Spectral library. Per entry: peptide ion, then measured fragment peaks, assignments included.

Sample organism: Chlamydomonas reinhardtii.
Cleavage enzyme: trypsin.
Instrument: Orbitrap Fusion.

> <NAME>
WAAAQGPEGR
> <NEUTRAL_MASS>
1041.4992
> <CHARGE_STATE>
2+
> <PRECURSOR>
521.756
129.1021;24
141.1021;16
147.1127;22
149.0449;42
159.0918;34 <Imm-W>
169.0970;13
170.0598;14
223.0632;26
230.1286;41 <a2>
232.1400;19 <y2>
235.1073;18
244.1652;18
258.1235;20 <b2>
260.1968;34
263.1021;24
281.0509;46
283.0475;38
299.0615;83
300.0606;37
301.0582;68
315.2022;12
329.1608;14 <b3>
344.9761;15
346.9731;18
361.0251;15
407.7278;19
417.0329;38
436.2386;15
443.7165;100
458.2354;12 <y4>
513.2426;29 <precursor-NH3++>
515.2576;40 <y5>
618.3278;16
643.3148;19 <y6>
714.3526;44 <y7>
718.3373;27
785.3898;92 <y8>
789.3737;32
856.4278;46 <y9>
886.4259;30
Certainty: 0.99

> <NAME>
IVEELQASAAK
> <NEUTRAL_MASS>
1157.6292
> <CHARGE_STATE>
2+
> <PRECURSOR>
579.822
84.0811;8 <Imm-K-NH3>
86.0968;100 <Imm-L/I>
97.4594;4
129.1018;14 <y1-H2O>
131.1183;4
141.1019;40
147.1121;8 <y1>
169.0970;65
185.1645;72 <a2>
213.1592;26 <b2>
238.1193;4
248.1592;13
282.1809;7
351.2028;5
376.2175;8 <y4>
396.2210;7
447.2553;16 <y5>
558.2831;5 <y6-NH3>
575.3105;5 <y6>
663.3290;7
688.3965;8 <y7>
762.3929;7
817.4379;15 <y8>
876.4367;20
877.4216;8
928.4635;5 <y9-H2O>
946.4786;50 <y9>
989.5101;15
1045.5565;13 <y10>
Certainty: 0.99